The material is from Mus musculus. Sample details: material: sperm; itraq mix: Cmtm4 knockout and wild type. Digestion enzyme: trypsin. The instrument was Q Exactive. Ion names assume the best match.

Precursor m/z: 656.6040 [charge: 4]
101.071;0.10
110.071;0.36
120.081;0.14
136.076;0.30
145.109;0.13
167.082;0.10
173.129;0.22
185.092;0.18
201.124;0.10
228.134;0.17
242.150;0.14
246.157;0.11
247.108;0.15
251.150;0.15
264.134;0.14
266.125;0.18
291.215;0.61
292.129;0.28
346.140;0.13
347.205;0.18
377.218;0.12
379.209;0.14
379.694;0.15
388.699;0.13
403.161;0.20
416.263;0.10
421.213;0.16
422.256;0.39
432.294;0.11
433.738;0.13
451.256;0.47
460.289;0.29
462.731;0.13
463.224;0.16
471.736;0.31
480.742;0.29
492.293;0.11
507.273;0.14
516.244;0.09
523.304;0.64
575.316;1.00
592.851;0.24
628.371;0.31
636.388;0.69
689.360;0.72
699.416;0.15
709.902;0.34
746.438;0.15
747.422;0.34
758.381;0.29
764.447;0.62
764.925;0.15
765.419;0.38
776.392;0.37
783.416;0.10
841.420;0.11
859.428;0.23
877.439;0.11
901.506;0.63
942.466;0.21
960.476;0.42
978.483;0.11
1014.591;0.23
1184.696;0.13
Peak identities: {"291.215": "y1 +K(+144.10)", "422.256": "y2 +M", "523.304": "y3 +T", "636.388": "y4 +L", "764.447": "y5 +Q", "901.506": "y6 +H", "451.256": "y6^2", "1014.591": "y7 +L", "1184.696": "y9 +GL", "592.851": "y9^2", "628.371": "y10^2 +A", "709.902": "y11^2 +Y", "246.157": "b1 +(+144.10)-T", "347.205": "b2 +T", "460.289": "b3 +L", "575.316": "b4 +D", "689.360": "b5 +N", "776.392": "b6 +S", "877.439": "b7 +T", "978.483": "b8 +T", "746.438": "y5-18", "747.422": "y5-17", "764.925": "y12-18^2", "765.419": "y12-17^2", "758.381": "b6-18", "859.428": "b7-18", "960.476": "b8-18", "432.294": "a3", "173.129": "TV-28 internal", "201.124": "TV internal", "228.134": "VQ internal", "242.150": "QL internal", "251.150": "LH internal", "264.134": "QY-28 internal", "266.125": "HQ internal", "292.129": "QY internal", "379.209": "LHQ internal", "492.293": "LLHQ internal", "101.071": "Q immonium", "110.071": "H immonium", "136.076": "Y immonium", "145.109": "tag ion"}
ID: (+144.10)-TTLDNSTTVQYAGLLHQLTMK(+144.10) (prob. 99%)
Mods: an iTRAQ 4-plex tag on the N-terminus and an iTRAQ 4-plex tag on K21; Molecular formula: C109[13C]6H191N29[15N]2O36S; Calculated mass: 2622.3931 Da; Intensity explained: 79%; Bond coverage: 18 of 20; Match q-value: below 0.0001; Protein match: Dynein light chain roadblock-type 2 (Dynlrb2, Q9DAJ5); Protein positions: 32-52; Species: Mus musculus; Precursor neutral mass: 2622.387 Da